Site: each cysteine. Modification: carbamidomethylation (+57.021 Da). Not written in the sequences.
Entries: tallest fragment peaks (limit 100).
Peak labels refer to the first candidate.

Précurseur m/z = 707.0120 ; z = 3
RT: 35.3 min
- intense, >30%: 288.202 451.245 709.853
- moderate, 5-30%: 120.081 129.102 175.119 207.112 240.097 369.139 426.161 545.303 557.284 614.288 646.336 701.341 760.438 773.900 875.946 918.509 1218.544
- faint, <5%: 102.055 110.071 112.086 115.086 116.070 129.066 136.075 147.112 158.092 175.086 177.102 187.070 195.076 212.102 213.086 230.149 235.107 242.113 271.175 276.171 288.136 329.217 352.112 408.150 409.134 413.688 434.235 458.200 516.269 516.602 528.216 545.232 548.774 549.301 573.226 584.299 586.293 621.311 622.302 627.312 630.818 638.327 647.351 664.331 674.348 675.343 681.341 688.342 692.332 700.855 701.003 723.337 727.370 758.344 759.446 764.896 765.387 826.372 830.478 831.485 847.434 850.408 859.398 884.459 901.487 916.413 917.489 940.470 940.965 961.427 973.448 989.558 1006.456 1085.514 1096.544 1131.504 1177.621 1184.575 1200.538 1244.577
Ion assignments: 175.12 (y1), 288.20 (y2), 545.30 (y4), 674.35 (y5), 901.49 (y7), 451.25 (y7^2), 557.28 (y9^2), 630.82 (y10^2), 681.34 (y11^2), 709.85 (y12^2), 773.90 (y13^2), 847.43 (y14^2), 875.95 (y15^2), 584.30 (y15^3), 940.47 (y16^2), 627.31 (y16^3), 240.10 (b2), 369.14 (b3), 426.16 (b4), 573.23 (b5), 758.34 (b7), 859.40 (b8), 1006.46 (b9), 1218.54 (b11), 723.34 (b13^2), 916.41 (b16^2), 158.09 (y1-NH3), 271.18 (y2-NH3), 884.46 (y7-NH3), 1096.54 (y9-NH3), 548.77 (y9-NH3^2), 622.30 (y10-NH3^2), 700.86 (y12-H2O^2), 764.90 (y13-H2O^2), 765.39 (y13-NH3^2), 352.11 (b3-NH3), 408.15 (b4-H2O), 409.13 (b4-NH3), 1200.54 (b11-H2O), 212.10 (a2), 545.23 (a5), 701.00 (parent-H2O^3), 187.07 (int EG), 213.09 (int PD), 276.17 (int FK), 102.06 (immonium E), 112.09 (immonium R-NH3), 120.08 (immonium F), 940.97 (y16^2 iso1)
Best hit: [Gln->pyro-Glu]-QQEGFKGTFPDAREQEIR (99%)
Mass error: +0.5 ppm; Backbone bonds with an ion: 13 of 17; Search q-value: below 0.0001; From protein: Non-POU domain-containing octamer-binding protein (NONO, Q15233); Observed mass: 2118.014 Da; Order not fixed by the main ion series: Q1-Q2, P10-D11, A12-R13, Q15-E16

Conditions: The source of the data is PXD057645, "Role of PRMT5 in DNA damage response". The sample under study is from Homo sapiens. The sample: treatment: untreated. The enzyme used for digestion was trypsin. For these measurements the instrument was Orbitrap Exploris 240 and fragmentation was done by HCD.